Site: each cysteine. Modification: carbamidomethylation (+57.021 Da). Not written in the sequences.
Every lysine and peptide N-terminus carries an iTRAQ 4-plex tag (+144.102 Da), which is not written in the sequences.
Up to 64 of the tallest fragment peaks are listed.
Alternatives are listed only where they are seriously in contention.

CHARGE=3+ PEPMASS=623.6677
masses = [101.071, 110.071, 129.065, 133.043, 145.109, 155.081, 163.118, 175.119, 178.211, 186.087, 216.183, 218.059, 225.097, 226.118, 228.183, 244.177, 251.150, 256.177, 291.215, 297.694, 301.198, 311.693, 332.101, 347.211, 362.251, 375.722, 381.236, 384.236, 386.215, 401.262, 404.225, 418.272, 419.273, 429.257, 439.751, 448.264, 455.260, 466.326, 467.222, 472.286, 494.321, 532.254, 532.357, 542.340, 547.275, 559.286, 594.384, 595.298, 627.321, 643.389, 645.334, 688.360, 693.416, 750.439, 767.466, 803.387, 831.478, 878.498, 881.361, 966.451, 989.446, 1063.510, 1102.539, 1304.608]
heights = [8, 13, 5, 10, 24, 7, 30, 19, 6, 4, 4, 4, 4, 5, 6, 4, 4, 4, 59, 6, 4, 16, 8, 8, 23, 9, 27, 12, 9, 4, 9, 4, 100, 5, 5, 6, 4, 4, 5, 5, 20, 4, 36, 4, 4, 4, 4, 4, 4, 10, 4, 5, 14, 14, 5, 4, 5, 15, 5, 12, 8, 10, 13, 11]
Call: VHIQAGQCGNQIGAK
Conf.: 50%
Runners-up: VHLQAGQCGNQIGAK - 50%
These differ only by I and L, which have the same mass.
Explained peaks, taking the likeliest candidate:
y1 291.22
y2 362.25
y3 419.27
y4 532.36
y7 831.48
b1 244.18
b2 381.24
b3 494.32
b4^2 311.69
b5 693.42
b5^2 347.21
b6 750.44
b6^2 375.72
b7 878.50
b7^2 439.75
y3-18 401.26
y5-17 643.39
y9-17 1102.54
a1 216.18
a3 466.33
internal-AG 129.07
internal-GQ 186.09
internal-CG 218.06
internal-HI 251.15
internal-CGN 332.10
Imm-Q 101.07
Imm-H 110.07
Imm-C(cam) 133.04
cleaved tag 145.11

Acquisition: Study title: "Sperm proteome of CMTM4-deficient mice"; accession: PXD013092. Source organism: Mus musculus. Recorded for this sample: material: sperm; itraq mix: Cmtm4 knockout and wild type. enzyme=trypsin. These spectra were measured on Q Exactive.